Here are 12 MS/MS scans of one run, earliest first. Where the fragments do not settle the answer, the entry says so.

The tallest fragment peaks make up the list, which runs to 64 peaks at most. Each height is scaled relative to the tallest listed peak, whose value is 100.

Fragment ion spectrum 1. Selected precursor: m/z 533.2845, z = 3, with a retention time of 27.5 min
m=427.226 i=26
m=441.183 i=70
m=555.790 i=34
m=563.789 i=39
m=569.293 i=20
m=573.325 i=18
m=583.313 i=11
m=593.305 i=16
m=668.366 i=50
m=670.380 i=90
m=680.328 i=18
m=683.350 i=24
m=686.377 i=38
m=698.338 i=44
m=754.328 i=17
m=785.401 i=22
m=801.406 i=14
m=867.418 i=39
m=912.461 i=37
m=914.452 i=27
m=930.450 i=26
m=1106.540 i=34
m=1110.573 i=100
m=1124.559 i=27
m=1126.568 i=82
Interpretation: TIEKPVEDP(ox)SELPK (0.35); or TIEKPVEDPSELP(ox)K (0.05)
The site of the modification is ambiguous.
Assignments, assuming the first: y10 1126.568, y6-H2O 668.366, y10 2+ 563.789, y6 686.377, y8 930.450, y12-H2O 2+ 683.350, y5 573.325, y7 801.406

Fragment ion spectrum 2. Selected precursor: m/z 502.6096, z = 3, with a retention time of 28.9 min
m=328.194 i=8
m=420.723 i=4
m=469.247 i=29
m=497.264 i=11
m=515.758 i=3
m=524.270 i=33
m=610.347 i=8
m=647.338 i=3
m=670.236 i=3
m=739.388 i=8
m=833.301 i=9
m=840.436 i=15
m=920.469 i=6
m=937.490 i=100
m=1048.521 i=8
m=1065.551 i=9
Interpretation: VLDIQPTEIH(cam)QR (0.70)
Assignments: y7 937.490, y8-H2O 2+ 524.270, y7 2+ 469.247, y6 840.436, y3 497.264, y8 1065.551, y5 739.388, y4 610.347, y8-NH3 1048.521, y7-NH3 920.469, y6 2+ 420.723, y10 2+ 647.338

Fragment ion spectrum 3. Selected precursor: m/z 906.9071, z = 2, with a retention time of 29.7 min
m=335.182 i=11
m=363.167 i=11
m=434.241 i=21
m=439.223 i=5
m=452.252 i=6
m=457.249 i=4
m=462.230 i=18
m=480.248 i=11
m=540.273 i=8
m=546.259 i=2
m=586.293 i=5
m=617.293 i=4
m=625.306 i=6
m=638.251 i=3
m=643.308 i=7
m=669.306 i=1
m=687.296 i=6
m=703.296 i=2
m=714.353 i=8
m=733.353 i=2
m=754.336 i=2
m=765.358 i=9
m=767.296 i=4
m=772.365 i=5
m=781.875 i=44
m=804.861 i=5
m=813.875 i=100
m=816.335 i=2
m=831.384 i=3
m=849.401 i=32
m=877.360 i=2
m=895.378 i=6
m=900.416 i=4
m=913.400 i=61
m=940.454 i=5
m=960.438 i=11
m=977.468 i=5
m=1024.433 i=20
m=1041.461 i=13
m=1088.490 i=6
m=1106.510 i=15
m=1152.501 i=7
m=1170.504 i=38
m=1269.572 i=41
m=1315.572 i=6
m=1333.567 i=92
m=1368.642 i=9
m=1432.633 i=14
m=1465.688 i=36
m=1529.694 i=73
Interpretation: none found

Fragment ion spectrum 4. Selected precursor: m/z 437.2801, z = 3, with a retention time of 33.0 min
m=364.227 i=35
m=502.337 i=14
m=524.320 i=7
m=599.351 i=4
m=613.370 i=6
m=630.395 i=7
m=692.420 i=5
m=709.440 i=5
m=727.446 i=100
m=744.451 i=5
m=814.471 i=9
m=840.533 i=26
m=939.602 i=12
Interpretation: AVSLVLPQLK(cam)GK (0.35)
Assignments: y6 727.446, y6 2+ 364.227, y7 840.533, y4 502.337, y8 939.602, internal-PQLK(cam) 524.320, y5 630.395, y5-NH3 613.370

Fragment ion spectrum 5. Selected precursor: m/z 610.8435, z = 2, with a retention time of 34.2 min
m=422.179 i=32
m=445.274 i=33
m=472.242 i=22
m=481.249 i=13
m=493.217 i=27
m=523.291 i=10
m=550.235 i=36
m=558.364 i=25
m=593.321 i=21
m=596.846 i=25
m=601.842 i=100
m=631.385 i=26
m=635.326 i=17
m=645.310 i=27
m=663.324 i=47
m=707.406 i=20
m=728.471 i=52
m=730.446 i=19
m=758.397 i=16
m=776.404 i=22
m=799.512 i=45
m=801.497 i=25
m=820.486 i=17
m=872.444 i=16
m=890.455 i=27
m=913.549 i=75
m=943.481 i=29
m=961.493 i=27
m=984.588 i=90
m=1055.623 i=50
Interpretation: (fo)-HAANAGLLNALK (0.90)
Assignments: p-H2O 2+ 601.842, y10 984.588, y9 913.549, y7 728.471, y11 1055.623, b7 663.324, y8 799.512, b6 550.235, y4 445.274, b4 422.179, b10-H2O 943.481, b7-H2O 645.310, b10 961.493, b9 890.455, b5 493.217, y5 558.364, b10-H2O 2+ 472.242, b8 776.404, a7 635.326, b9-H2O 872.444, b8-H2O 758.397, b10 2+ 481.249

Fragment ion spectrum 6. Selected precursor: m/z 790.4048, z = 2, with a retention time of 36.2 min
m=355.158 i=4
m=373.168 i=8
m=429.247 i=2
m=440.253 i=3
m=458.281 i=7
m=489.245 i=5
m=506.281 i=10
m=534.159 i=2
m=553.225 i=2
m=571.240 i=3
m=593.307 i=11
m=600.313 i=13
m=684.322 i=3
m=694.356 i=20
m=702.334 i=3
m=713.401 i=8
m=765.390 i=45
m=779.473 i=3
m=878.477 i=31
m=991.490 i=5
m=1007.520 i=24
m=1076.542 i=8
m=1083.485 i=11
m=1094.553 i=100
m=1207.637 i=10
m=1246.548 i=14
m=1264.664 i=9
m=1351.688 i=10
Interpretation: LDSGISEIATSPSFR (0.99)
Termini: one end was not made by the enzyme
Assignments: y10 1094.553, y7 765.390, y8 878.477, y9 1007.520, y6 694.356, y5 593.307, y13 1351.688, y11 1207.637, y12 1264.664, y10-H2O 1076.542, y4-NH3 489.245, b7 702.334, b7-H2O 684.322

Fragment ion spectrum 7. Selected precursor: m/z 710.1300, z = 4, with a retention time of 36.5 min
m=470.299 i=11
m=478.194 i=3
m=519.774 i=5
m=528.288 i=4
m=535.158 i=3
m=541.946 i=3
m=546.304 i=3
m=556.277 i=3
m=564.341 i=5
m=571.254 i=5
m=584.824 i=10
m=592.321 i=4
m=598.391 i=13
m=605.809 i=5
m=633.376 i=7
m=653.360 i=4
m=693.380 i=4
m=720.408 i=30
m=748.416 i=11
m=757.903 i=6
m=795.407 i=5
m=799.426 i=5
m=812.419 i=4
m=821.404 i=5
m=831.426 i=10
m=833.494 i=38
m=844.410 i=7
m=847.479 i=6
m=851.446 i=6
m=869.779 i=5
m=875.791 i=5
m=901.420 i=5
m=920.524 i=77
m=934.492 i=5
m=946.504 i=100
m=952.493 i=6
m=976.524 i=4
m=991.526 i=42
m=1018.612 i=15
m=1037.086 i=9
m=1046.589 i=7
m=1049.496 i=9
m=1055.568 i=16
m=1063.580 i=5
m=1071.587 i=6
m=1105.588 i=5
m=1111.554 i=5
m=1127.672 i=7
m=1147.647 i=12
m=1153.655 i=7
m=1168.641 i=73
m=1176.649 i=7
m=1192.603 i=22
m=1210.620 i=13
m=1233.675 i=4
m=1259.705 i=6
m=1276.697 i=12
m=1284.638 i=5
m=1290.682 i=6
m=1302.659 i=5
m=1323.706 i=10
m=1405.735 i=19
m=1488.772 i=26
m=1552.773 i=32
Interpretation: LVM(ox)EEEPLRPLVIGGDH(ox)SISYPVVR (0.30)
Assignments: p 3+ 946.504, y8 920.524, y7 833.494, y6 720.408, b10-H2O 1192.603, b12-NH3 1405.735, y9-H2O 1055.568, b10 1210.620, b11 1323.706, y19-H2O 2+ 1037.086, y5 633.376, y14 2+ 757.903, b11-CH4SO 1259.705, b10 2+ 605.809, y12 1302.659, y12-H2O 1284.638, y23 3+ 875.791, y9-H2O 2+ 528.288

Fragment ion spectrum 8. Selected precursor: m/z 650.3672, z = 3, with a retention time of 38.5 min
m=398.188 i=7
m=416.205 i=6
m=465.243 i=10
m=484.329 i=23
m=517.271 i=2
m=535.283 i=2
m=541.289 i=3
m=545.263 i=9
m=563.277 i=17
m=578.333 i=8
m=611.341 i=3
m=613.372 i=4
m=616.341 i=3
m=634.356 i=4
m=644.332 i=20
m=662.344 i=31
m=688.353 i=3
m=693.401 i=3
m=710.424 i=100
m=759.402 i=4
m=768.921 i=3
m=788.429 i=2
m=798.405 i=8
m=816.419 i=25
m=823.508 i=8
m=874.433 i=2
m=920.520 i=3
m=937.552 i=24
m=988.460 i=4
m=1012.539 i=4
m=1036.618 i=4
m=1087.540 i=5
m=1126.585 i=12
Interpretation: (fo)-HHLFVPGPVNIPEPVIR (0.85)
Assignments: y6 710.424, b5 662.344, b7 816.419, y8 937.552, y4 484.329, b5-H2O 644.332, b4 563.277, b10 1126.585, b4-H2O 545.263, internal-PGPVNI 578.333, y7 823.508, b7-H2O 798.405, b3 416.205, b6 759.402, y9 1036.618, y5 613.372, b9 1012.539, y8-NH3 920.520, b11-H2O 2+ 611.341, y6-NH3 693.401, a4 535.283, a7 788.429

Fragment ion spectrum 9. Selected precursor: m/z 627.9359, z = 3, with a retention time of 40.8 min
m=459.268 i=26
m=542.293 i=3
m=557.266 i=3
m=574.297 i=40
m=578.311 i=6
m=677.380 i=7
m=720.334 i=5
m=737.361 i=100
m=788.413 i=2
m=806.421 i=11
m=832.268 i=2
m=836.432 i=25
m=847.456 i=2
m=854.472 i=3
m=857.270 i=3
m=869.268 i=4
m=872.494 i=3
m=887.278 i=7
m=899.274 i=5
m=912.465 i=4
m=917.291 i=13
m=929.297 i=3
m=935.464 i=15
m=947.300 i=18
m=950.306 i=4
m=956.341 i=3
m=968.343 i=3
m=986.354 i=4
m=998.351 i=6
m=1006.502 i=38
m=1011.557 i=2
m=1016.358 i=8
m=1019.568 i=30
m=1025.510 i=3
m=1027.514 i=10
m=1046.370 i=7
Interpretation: SSLSAEGFDVVYDINGR plus an iron(III) ion in place of three protons (+52.911 Da), site not determined (0.40)
Assignments: y6 737.361, y5 574.297, y4 459.268, y7 836.432, b9 947.300, b10 1046.370, y6-NH3 720.334, b9-H2O 929.297, y5-NH3 557.266, b8 832.268

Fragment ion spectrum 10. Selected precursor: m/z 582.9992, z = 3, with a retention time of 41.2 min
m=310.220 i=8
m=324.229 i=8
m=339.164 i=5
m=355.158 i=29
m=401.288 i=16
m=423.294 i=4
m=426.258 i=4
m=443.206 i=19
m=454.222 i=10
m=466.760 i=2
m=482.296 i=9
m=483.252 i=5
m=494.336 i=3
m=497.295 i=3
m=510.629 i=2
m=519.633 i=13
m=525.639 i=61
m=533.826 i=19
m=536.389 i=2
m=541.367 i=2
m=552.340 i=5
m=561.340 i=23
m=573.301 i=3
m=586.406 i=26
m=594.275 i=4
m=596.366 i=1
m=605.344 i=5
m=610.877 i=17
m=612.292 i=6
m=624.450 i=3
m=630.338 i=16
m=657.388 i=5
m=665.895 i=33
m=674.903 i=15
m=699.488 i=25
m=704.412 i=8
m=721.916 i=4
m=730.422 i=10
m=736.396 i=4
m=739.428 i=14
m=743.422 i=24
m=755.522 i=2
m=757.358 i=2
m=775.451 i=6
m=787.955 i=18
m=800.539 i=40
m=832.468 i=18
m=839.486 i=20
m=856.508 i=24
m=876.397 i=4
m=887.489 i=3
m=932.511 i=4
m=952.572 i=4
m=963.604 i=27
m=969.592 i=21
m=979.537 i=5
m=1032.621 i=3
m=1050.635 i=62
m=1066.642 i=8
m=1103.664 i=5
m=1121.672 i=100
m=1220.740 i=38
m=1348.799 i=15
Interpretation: ATPEQVASYTLK(cam)LLR (0.90)
Assignments: y9 1121.672, y8 1050.635, y13 3+ 525.639, y6 800.539, y10 1220.740, y11-H2O 2+ 665.895, y7 963.604, y4 586.406, y5 699.488, y9 2+ 561.340, y13 2+ 787.955, y10 2+ 610.877, y3 401.288, y11 1348.799, y11 2+ 674.903, y12 2+ 739.428, y12-H2O 2+ 730.422, y9-H2O 1103.664, y9-H2O 2+ 552.340, y8-H2O 1032.621

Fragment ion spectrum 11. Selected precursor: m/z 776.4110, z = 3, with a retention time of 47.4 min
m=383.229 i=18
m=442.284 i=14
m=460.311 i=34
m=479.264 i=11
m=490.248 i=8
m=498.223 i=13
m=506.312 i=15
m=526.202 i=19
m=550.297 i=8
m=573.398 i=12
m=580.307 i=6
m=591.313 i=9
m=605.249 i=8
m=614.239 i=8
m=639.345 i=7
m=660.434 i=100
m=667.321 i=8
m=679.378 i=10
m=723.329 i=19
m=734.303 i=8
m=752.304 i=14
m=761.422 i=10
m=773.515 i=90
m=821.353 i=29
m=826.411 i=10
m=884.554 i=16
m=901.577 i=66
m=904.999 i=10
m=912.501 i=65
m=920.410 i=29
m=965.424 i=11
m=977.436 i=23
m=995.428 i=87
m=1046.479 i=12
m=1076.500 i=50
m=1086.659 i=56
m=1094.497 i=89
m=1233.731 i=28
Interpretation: SSVDLPESVGVFGQQISLSLLK plus an aluminium ion in place of three protons (+23.958 Da), site not determined (0.40)
Assignments: y6 660.434, y7 773.515, b11 1094.497, b10 995.428, y8 901.577, y10 1086.659, b11-H2O 1076.500, y4 460.311, b9-H2O 920.410, y11 1233.731, b5 526.202, y8-NH3 884.554, y9-H2O 2+ 506.312, b7 752.304, y8-H2O 2+ 442.284, y5 573.398, b7-H2O 734.303, b6-H2O 605.249

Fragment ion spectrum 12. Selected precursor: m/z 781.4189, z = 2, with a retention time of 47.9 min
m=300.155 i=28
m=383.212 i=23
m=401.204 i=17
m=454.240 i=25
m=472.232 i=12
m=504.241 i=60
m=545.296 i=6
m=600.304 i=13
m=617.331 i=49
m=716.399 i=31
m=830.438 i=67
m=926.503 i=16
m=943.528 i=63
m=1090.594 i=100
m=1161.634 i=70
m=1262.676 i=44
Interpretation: DLATAFLNVLGNE(cam)K (0.45); or DLATAFLNVLGNEK(cam) (0.30)
The site of the modification is ambiguous.
Assignments, assuming the first: y9 1090.594, y10 1161.634, y7 830.438, y8 943.528, y4 504.241, y5 617.331, y11 1262.676, y6 716.399, b3 300.155, b4 401.204, y8-NH3 926.503, y5-NH3 600.304, b5 472.232

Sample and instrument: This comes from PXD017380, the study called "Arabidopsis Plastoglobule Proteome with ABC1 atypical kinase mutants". The sample was prepared from Arabidopsis thaliana. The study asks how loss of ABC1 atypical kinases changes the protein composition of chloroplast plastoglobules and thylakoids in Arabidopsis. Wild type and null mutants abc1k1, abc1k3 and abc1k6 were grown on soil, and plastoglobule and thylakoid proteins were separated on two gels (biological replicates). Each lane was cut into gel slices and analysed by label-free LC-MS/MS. Sample details: strain: Col-0; time: 2.5 weeks growth; medium: soil, 16 hour photoperiod. The peptides come from proteins digested with trypsin. MS used: Q Exactive.